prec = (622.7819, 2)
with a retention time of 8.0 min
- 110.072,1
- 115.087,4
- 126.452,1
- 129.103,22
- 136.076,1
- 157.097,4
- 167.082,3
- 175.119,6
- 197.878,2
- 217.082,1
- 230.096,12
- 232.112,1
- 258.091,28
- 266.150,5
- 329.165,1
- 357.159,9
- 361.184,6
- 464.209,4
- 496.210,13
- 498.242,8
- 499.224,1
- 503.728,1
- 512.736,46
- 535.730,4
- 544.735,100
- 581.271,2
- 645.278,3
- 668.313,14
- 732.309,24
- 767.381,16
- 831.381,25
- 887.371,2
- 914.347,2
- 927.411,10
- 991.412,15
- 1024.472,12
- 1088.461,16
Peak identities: [(110.072, "imm. H"), (129.103, "a2"), (157.097, "b2"), (175.119, "y1"), (230.096, "internal PC[Carbamidomethyl]-CO"), (258.091, "internal PC[Carbamidomethyl]"), (357.159, "internal VPC[Carbamidomethyl]"), (361.184, "y3"), (464.209, "y8-CH4SO^2"), (496.210, "y8^2"), (498.242, "y4"), (512.736, "y9-CH4SO^2"), (535.730, "b10^2"), (544.735, "y9^2"), (645.278, "y5"), (668.313, "y6-CH4SO"), (732.309, "y6"), (767.381, "y7-CH4SO"), (831.381, "y7"), (927.411, "y8-CH4SO"), (991.412, "y8"), (1024.472, "y9-CH4SO"), (1088.461, "y9")]
Peptide: GVPC[Carbamidomethyl]VSM[Oxidation]HGER
Confidence: firm, 99%
Elemental formula: C49H81N17O17S2 | Precursor mass error: +4.4 ppm | Intensity explained: 93% | Backbone bonds with an ion: 8 of 10 | From protein: RNA helicase (SMACR_05246, A0A8S8ZUH8) | Location: 438-448 | Protein's organism: Sordaria macrospora | Residues the ladder does not order: G1-V2, G9-E10

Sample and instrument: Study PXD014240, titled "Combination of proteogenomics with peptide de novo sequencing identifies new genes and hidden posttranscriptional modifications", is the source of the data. Organism: Sordaria macrospora. Proteogenomics study refining the genome annotation of the model fungus Sordaria macrospora by combining database searches, six-frame translation and de novo peptide sequencing. Wild-type mycelium was grown in different media (BMM, CM, SWG) and for different times (2 to 7 days) to cover developmental and physiological states, including detection of A-to-I RNA editing events. Recorded for this sample: strain: R19027 (wild type); genotype: wild type; genome: PRJNA391581; material: mycelium; time: 7 days; medium: BMM liquid medium; method: trypsin digestion, pH 8. Protein digestion was performed with trypsin.